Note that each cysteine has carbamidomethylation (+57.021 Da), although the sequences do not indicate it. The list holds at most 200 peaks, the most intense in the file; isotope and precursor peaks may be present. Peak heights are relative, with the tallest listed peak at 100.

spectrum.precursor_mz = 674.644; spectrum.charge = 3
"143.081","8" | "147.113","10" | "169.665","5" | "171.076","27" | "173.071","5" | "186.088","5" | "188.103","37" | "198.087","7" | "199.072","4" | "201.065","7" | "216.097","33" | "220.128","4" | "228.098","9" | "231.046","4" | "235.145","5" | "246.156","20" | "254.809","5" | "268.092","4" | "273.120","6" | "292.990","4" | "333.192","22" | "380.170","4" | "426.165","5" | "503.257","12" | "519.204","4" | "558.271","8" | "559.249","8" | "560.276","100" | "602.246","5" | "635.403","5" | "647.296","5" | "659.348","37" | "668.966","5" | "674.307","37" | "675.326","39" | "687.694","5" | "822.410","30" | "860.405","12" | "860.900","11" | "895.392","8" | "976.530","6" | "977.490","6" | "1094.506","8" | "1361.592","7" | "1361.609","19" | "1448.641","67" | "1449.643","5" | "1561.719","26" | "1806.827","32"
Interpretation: NTSSALSSSGSTHNETQWK, 0.90
Molecular formula: C82H128N26O34
Monoisotopic mass: 2020.9086 Da
Explained intensity: 39%
From protein: NOT2/NOT3/NOT5 C-terminal domain-containing protein (tag-153, H2L031)
Species: Caenorhabditis elegans
Order not fixed by the main ion series: N1-T2, S4-A5, S8-Q17
Ions assigned:
ion	m/z
y1	147.113
y2	333.192
y12	1361.609
y13	1448.641
y14	1561.719
y16++	860.405
y17	1806.827
b2	216.097
b2-H2O	198.087
b2-NH3	199.072
a2	188.103
parent-NH3+++	668.966
y16++ iso1	860.900
y13 iso1	1449.643

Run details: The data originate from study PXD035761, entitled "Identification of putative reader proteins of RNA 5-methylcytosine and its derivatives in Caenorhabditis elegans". Biological source: Caenorhabditis elegans. Recorded for this sample: material: whole worm lysate, RNA bait pulldown; time: gravid adult; medium: NGM plates with E. coli HB101. The proteins had been digested by trypsin. Instrument: Q Exactive. Fragment peaks have been charge-reduced to 1+ wherever their charge could be determined.